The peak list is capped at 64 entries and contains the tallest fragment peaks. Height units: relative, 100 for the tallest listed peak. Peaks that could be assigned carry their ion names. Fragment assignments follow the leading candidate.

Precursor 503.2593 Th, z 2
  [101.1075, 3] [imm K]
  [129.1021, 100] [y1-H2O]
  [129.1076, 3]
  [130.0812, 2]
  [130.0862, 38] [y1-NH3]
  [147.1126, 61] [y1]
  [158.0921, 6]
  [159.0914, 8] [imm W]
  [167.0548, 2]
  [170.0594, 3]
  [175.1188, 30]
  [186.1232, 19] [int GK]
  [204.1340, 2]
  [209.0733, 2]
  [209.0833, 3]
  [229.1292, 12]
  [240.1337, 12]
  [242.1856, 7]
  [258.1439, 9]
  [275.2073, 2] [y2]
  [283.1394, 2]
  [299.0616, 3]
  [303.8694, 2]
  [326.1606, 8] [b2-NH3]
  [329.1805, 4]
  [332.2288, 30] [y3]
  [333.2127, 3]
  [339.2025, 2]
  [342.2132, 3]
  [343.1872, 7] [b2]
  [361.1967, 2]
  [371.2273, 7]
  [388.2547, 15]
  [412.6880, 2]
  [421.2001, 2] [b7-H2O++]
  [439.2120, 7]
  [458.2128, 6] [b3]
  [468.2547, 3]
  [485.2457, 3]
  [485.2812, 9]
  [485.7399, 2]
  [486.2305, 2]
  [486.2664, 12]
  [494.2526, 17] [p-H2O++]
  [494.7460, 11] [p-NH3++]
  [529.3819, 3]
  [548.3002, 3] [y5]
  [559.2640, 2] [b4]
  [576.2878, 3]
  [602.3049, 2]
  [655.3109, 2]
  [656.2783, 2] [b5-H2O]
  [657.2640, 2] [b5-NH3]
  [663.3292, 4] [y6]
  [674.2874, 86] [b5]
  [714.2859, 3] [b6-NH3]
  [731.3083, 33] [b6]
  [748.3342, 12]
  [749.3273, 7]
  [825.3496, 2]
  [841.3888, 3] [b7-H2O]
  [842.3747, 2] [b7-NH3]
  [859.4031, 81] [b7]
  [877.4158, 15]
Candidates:
1) WRDTDGKK, probability 99%
Elemental formula: C43H68N14O14 | Calculated mass: 1004.5039 Da | Error: +0.1 ppm | Intensity explained: 71% | Backbone bonds with an ion: 6 of 7 | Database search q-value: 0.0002 | Organism: Homo sapiens | Residues whose order the peaks leave open: W1-R2

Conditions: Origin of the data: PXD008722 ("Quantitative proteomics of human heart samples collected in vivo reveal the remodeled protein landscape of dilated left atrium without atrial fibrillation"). The analysed material came from Homo sapiens. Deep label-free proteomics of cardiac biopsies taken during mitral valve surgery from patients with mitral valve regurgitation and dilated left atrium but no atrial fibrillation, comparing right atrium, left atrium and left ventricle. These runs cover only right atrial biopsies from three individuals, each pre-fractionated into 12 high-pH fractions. Sample conditions: material: right atrium biopsy; clinical group: mitral valve regurgitation; fraction: 9. Proteolysis: trypsin. The measurements used Q Exactive as the mass spectrometer and HCD for fragmentation.